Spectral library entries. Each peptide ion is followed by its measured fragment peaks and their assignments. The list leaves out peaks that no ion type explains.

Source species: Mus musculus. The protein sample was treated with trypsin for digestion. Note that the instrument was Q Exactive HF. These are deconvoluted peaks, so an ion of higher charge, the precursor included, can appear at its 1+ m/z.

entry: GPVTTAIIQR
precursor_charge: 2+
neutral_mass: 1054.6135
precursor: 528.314
Ion m/z,intensity,Annotation
155.081,45,b2
175.119,12,y1
226.155,11,a3
236.139,4,b3-H2O
254.146,18,b3
286.150,3,y2-NH3
303.176,3,y2
327.202,4,a4
337.186,7,b4-H2O
355.197,7,b4
399.234,3,y3-NH3
416.261,12,y3
600.381,41,y5
701.429,46,y6
802.476,100,y7
901.545,24,y8
Confidence: 0.98

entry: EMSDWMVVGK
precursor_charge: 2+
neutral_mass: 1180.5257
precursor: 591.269
Ion m/z,intensity,Annotation
147.113,11,y1
159.092,45,immonium W
175.071,3,int. SD-CO
186.124,9,y2-H2O
203.066,13,int. SD
203.121,5,int. MV-CO
204.134,81,y2
231.115,7,int. MV
233.095,50,a2
243.080,20,b2-H2O
261.091,11,b2
302.114,8,int. DW
303.203,72,y3
318.127,5,int. WM
330.111,12,b3-H2O
360.197,8,y6++
371.135,6,int. SDW-H2O
389.145,15,int. SDW
402.271,44,y4
417.196,6,int. WMV
445.139,17,b4-H2O
520.186,12,int. MSDW
533.311,55,y5
631.218,52,b5-H2O
702.365,8,y6-NH3
719.390,59,y6
762.259,15,b6-H2O
834.417,34,y7
921.450,100,y8
1052.490,4,y9
Confidence: 0.99

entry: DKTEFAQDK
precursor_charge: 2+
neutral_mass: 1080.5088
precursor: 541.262
Ion m/z,intensity,Annotation
147.113,7,y1
226.119,41,b2-H2O
227.103,4,b2-NH3
231.098,5,int. TE
244.093,1,int. QD
244.130,25,b2
262.140,13,y2
327.167,2,b3-H2O
345.178,4,b3
347.171,4,int. FAQ
372.189,5,y3-H2O
373.172,7,y3-NH3
378.166,3,int. TEF
390.199,6,y3
444.211,1,y4-NH3
456.212,2,b4-H2O
461.236,16,y4
462.200,3,int. FAQD
474.220,1,b4
608.305,32,y5
719.338,2,y6-H2O
737.349,33,y6
820.384,15,b7
838.396,100,y7
935.412,4,b8
949.468,6,y8-NH3
966.491,24,y8
1081.517,75,p
Confidence: 0.99

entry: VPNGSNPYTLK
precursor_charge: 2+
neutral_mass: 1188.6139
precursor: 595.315
Ion m/z,intensity,Annotation
147.113,21,y1
169.134,4,a2
197.129,9,b2
242.186,14,y2-H2O
260.197,5,y2
361.247,3,y3
470.199,3,int. PNGSN
536.775,3,y10-H2O++
621.362,21,y5
879.454,22,y8
993.503,49,y9
1073.530,20,y10-NH3
1090.555,100,y10
1189.620,21,p
Confidence: 0.99

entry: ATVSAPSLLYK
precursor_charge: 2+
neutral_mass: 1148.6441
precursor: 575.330
Ion m/z,intensity,Annotation
145.097,13,a2
147.113,7,y1
155.082,8,b2-H2O
159.077,2,int. SA
159.113,2,int. VS-CO
167.081,1,int. PS-H2O
169.097,6,int. AP
173.092,22,b2
173.129,9,int. TV-CO
183.113,2,int. TV-H2O
185.092,4,int. PS
187.108,7,int. VS
201.123,6,int. TV
244.165,5,a3
254.150,29,b3-H2O
280.166,5,int. PSL-H2O
298.175,9,int. PSL
310.175,9,y2
314.207,1,int. SLL
341.182,8,b4-H2O
359.193,5,b4
411.260,9,int. PSLL
412.219,4,b5-H2O
423.260,11,y3
536.343,3,y4
623.373,1,y5
720.429,94,y6
791.465,36,y7
860.489,3,y8-H2O
878.498,100,y8
977.566,34,y9
Confidence: 0.99